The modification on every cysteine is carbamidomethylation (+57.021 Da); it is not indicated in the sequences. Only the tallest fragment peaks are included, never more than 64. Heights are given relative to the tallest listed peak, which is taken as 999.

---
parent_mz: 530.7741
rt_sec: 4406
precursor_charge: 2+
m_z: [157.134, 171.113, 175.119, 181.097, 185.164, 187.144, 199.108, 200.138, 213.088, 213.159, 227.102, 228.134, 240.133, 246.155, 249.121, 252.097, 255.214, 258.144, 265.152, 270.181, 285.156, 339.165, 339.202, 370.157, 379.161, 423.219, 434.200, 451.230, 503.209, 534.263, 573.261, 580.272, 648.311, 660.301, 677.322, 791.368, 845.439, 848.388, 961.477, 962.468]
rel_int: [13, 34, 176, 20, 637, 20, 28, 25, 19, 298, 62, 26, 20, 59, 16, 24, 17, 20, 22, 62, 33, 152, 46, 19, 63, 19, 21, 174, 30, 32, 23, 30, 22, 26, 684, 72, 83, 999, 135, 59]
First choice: VLGNPEFER
Confidence: 0.99
Modifications: none | Chemical formula: C47H73N13O15 | Calculated monoisotopic mass: 1059.5349 Da | Mass error: -1.2 ppm | Backbone bonds with an ion: 7 of 8 | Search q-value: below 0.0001 | Organism: Pseudomonas aeruginosa
Interpreted peaks: 171.11 internal LG, 175.12 y1, 185.16 a2, 199.11 internal PE-CO, 213.16 b2, 227.10 internal PE, 270.18 b3, 285.16 internal LGN, 339.17 y5^2+, 434.20 y3-NH3, 451.23 y3, 503.21 internal PEFE, 580.27 y4, 660.30 y5-NH3, 677.32 y5, 791.37 y6, 848.39 y7, 961.48 y8

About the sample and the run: Sample: Pseudomonas aeruginosa PAO1. Cell pellets lysed in HEPES/SDS, benzonase, DTT/iodoacetamide, magnetic bead (SP3-like) clean-up, trypsin digestion; C18 nanoLC 240-min gradient on Q Exactive, DDA top10 and DIA 24 m/z windows. Conditions of this sample: material: cells; medium: M9 minimal medium; time: 16 h (mid-log phase). For digestion, trypsin was used. Instrument for these spectra: Q Exactive.